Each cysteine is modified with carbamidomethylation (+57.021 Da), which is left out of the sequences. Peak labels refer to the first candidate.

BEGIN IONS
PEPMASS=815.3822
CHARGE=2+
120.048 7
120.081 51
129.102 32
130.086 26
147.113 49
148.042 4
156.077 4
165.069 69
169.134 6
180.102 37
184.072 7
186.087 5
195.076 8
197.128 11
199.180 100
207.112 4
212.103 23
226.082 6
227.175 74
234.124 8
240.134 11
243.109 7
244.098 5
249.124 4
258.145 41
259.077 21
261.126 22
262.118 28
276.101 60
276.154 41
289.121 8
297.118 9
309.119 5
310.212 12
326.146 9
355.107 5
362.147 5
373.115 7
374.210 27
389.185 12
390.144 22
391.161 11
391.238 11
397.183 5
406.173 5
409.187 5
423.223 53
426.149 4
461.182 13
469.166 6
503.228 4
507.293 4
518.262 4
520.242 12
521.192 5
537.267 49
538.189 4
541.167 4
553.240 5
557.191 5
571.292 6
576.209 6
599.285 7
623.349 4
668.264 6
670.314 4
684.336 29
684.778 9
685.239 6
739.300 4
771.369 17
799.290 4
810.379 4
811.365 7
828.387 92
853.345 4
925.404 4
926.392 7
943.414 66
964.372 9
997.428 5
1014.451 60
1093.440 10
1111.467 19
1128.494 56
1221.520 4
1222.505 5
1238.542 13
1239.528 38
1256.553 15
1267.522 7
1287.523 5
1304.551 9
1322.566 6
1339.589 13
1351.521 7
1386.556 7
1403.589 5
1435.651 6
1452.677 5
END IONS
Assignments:
- F immonium, 120.081
- y1-H2O, 129.102
- y1-NH3, 130.086
- y1, 147.113
- int NA, 186.087
- a2, 199.180
- b2, 227.175
- int FN-CO, 234.124
- int QN, 243.109
- y2-H2O, 258.145
- int LM[Oxidation], 261.126
- int FN, 262.118
- int M[Oxidation]Q, 276.101
- y2, 276.154
- b3-CH4SO, 310.212
- b3, 374.210
- int LM[Oxidation]Q, 389.185
- int M[Oxidation]QN, 390.144
- int NFE, 391.161
- int GSFN, 406.173
- int FNF, 409.187
- y3, 423.223
- int M[Oxidation]QNA, 461.182
- int LM[Oxidation]QN, 503.228
- y4-NH3, 520.242
- y4, 537.267
- b5-NH3, 599.285
- b6-CH4SO, 623.349
- y5, 684.336
- y6, 771.369
- y7-H2O, 810.379
- y7-NH3, 811.365
- y7, 828.387
- y8-H2O, 925.404
- y8-NH3, 926.392
- y8, 943.414
- y9-NH3, 997.428
- y9, 1014.451
- y10-NH3, 1111.467
- y10, 1128.494
- y11-H2O, 1238.542
- y11-NH3, 1239.528
- y11, 1256.553
- y12-CH4SO, 1339.589
- y12-NH3, 1386.556
- y12, 1403.589
- y13-CH4SO, 1452.677
Leading candidate: LLM[Oxidation]QNADGSFNFEK - confident
Modifications: oxidation on M3 | Error: -0.4 ppm | Backbone bonds with an ion: 12 of 13 | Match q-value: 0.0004 | Stretches of unproven order: none

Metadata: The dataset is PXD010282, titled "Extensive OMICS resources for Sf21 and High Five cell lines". The study's record names Spodoptera frugiperda and Trichoplusia ni. Sample conditions: strain: Sf21; material: cells; extract: tryptic peptides, high pH reversed-phase prefractionated; method: MaxQuant Andromeda peak list, HCD FTMS. Cleaved with trypsin. Note that fragments of known charge are reported as if singly charged.